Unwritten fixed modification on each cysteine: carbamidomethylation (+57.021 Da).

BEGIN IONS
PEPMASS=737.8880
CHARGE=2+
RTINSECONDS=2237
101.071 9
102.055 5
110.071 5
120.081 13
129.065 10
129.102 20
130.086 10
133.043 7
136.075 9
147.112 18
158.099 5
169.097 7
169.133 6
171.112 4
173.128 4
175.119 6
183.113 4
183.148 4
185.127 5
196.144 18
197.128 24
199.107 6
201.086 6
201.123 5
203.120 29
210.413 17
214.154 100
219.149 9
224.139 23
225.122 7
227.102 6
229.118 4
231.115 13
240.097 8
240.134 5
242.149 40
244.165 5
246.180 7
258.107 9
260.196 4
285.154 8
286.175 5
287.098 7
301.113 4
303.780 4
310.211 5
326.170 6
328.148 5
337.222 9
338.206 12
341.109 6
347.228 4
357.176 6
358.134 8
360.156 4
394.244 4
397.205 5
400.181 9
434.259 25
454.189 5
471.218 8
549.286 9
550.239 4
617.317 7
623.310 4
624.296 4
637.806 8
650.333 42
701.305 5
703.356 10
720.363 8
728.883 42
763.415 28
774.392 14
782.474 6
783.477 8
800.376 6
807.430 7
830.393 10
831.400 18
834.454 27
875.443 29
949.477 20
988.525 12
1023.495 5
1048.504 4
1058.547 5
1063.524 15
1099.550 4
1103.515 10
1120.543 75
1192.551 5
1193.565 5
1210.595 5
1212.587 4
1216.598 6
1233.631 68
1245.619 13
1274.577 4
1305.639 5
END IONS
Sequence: QIIGNDAITDSTVK [50%]; QILGNDAITDSTVK [50%]
Neutral mass: 1473.761 Da
Ions assigned for the leading candidate: 101.071: a1, 129.102: y1-H2O, 130.086: y1-NH3, 147.112: y1, 171.112: internal IG, 173.128: internal TV-CO, 183.113: internal TV-H2O, 185.127: internal AI, 201.123: internal TV, 214.154: a2, 224.139: b2-H2O, 225.122: b2-NH3, 242.149: b2, 246.180: y2, 285.154: internal IGN, 286.175: internal AIT, 287.098: internal GND, 301.113: internal NDA, 337.222: b3-H2O, 338.206: b3-NH3, 347.228: y3, 358.134: internal GNDA, 394.244: b4-H2O, 400.181: internal IGND, 434.259: y4, 549.286: y5, 617.317: y12++, 623.310: b6-H2O, 624.296: b6-NH3, 650.333: y6, 728.883: precursor-H2O++, 763.415: y7, 807.430: b8-H2O, 834.454: y8, 949.477: y9, 1063.524: y10, 1103.515: y11-NH3, 1120.543: y11, 1216.598: y12-NH3, 1233.631: y12

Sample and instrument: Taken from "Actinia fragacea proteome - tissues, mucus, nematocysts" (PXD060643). Origin (species): Actinia fragacea. Sample conditions: extract: SDT buffer protein extract, trypsin digest. Proteins were subjected to digestion with trypsin. Data were collected with HCD fragmentation on Q Exactive HF.